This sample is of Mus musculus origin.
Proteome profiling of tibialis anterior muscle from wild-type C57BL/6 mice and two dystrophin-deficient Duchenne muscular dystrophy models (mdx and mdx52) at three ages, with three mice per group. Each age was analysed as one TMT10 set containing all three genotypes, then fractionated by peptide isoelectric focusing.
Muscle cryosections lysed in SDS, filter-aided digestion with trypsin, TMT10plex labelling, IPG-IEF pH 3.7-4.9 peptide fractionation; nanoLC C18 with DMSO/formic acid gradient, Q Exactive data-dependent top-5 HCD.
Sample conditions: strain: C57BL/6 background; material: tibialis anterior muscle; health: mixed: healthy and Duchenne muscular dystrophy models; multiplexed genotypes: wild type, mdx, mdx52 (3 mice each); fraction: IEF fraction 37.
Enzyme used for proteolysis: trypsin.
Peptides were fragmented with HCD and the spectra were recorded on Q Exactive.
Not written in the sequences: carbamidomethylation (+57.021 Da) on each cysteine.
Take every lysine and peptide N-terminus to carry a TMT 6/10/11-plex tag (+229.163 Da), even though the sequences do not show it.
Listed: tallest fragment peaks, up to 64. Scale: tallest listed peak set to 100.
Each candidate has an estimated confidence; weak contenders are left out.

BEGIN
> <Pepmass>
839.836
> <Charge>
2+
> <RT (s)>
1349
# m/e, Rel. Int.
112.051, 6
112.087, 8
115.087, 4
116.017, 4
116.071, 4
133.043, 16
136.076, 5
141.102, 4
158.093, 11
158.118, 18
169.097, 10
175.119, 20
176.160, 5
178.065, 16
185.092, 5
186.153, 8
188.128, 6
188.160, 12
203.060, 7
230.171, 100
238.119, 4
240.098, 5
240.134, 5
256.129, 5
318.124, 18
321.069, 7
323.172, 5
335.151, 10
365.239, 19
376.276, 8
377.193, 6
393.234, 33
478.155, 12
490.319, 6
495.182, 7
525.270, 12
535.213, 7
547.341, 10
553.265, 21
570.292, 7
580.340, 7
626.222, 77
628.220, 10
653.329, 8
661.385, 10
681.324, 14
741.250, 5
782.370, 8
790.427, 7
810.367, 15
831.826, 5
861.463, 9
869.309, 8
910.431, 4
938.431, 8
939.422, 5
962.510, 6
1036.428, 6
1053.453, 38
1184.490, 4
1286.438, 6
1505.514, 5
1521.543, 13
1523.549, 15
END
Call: YCQEQDMCCR (confidence 99%)
Calculated monoisotopic mass: 1677.6571 Da
Bond coverage: 9 of 9
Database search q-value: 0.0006
Observed mass: 1677.657 Da
Annotation: 230.171: tag ion; 626.222: y4+; 1053.453: b6+; 393.234: b1+; 553.265: b2+; 175.119: y1+; 365.239: a1+; 318.124: y2-NH3+; 133.043: immonium C(cam); 810.367: b4+; 681.324: b3+; 478.155: y3-NH3+; 525.270: a2+; 158.093: y1-NH3+; 335.151: y2+; 938.431: b5+; 653.329: a3+; 869.309: y6+; 112.087: immonium R-NH3; 782.370: a4+; 321.069: int CC; 495.182: y3+; 1036.428: b6-NH3+; 1286.438: y9+; 136.076: immonium Y; 741.250: y5+; 910.431: a5+; 1184.490: b7+